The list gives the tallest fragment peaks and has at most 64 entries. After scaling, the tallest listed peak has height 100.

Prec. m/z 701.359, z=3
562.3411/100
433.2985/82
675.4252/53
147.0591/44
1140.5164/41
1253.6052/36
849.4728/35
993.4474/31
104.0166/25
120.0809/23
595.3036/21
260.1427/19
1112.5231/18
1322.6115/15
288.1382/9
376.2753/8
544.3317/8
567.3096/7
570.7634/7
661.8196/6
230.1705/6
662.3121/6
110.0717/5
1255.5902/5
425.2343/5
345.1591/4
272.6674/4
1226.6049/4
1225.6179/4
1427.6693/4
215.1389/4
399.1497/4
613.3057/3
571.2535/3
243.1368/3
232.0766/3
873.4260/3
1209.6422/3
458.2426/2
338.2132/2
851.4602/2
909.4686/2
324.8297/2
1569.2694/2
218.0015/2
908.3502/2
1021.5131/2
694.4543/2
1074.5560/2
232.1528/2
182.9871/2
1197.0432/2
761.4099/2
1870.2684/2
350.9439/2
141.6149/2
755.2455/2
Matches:
1. C[Propionamide]GILHPGEDFLC[Propionamide]LEGK[TMT6plex] (likely)
2. C[Propionamide]GIIHPGEDFLC[Propionamide]LEGK[TMT6plex] (long shot)
The sequence fits with Ile and with Leu.
Precursor neutral mass: 2101.055 Da
Explained peaks for the leading candidate: y1 +K[TMT6plex] 376.2753, y2 +G 433.2985, y3 +E 562.3411, y4 +L 675.4252, y4^2 338.2132, y5 +C[Propionamide] 849.4728, y5^2 425.2343, b2 +C[Propionamide]G 232.0766, b3 +I 345.1591, b4 +L 458.2426, b5 +H 595.3036, b9 993.4474, b10 +F 1140.5164, b10^2 570.7634, b11 +L 1253.6052, y3-18 544.3317, y3-18^2 272.6674, a1 147.0591, a5 567.3096, a10 1112.5231, internal-LE-28 215.1389, internal-LE 243.1368, internal-LC[Propionamide]-28 260.1427, internal-LC[Propionamide] 288.1382, internal-PGED 399.1497, Imm-H 110.0717, Imm-F 120.0809, whole tag 230.1705

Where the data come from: The sample was obtained from Mus musculus. Myelin purified from brain by sucrose gradient; acetone precipitation, DTT reduction, acrylamide alkylation, trypsin digestion, TMTsixplex labelling, OFFGEL fractionation (12 fractions), StageTip desalting; Easy-nLC C18 60 min gradient, Orbitrap Velos HCD top10. Recorded for this sample: material: brain myelin; mixed conditions: wild type and FA2H knockout at 6, 13 and 17 months. Enzyme: trypsin. Spectra were acquired on LTQ Orbitrap Velos. Peaks come from MaxQuant's processed lists, in which most multiply charged fragments are given as 1+.